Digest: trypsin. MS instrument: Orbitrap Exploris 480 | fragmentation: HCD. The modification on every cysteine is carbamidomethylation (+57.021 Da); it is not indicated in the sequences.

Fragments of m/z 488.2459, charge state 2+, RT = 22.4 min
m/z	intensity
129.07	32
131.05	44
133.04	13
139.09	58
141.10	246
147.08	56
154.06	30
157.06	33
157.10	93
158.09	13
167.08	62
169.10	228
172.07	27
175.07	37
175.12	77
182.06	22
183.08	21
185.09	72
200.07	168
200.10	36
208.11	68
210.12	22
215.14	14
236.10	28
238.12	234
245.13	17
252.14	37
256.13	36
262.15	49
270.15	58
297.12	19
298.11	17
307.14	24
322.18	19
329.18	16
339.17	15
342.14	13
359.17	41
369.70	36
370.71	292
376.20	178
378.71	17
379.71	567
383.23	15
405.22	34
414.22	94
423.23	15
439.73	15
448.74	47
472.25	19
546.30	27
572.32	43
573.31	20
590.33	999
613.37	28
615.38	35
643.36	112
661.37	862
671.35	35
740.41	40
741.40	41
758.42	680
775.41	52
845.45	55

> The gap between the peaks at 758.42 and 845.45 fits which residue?
For a gap of 87.03, the match is serine (S), with residue mass 87.03.

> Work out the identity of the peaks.
175.12 -> y1, 590.33 -> y5, 661.37 -> y6, 758.42 -> y7, 379.71 -> y7^2, 845.45 -> y8, 423.23 -> y8^2, 131.05 -> b1, 158.09 -> y1-NH3, 472.25 -> y4-NH3, 572.32 -> y5-H2O, 573.31 -> y5-NH3, 643.36 -> y6-H2O, 322.18 -> y6-H2O^2, 740.41 -> y7-H2O, 741.40 -> y7-NH3, 370.71 -> y7-H2O^2, 414.22 -> y8-H2O^2, 200.07 -> b2-H2O, 297.12 -> b3-H2O, 141.10 -> internal PA-CO, 157.10 -> internal SP-CO, 167.08 -> internal SP-H2O, 169.10 -> internal PA, 185.09 -> internal SP, 238.12 -> internal SPA-H2O, 252.14 -> internal PAT-H2O, 256.13 -> internal SPA, 270.15 -> internal PAT

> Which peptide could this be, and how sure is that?
[+43.0058]-SSPATADKR (0.90)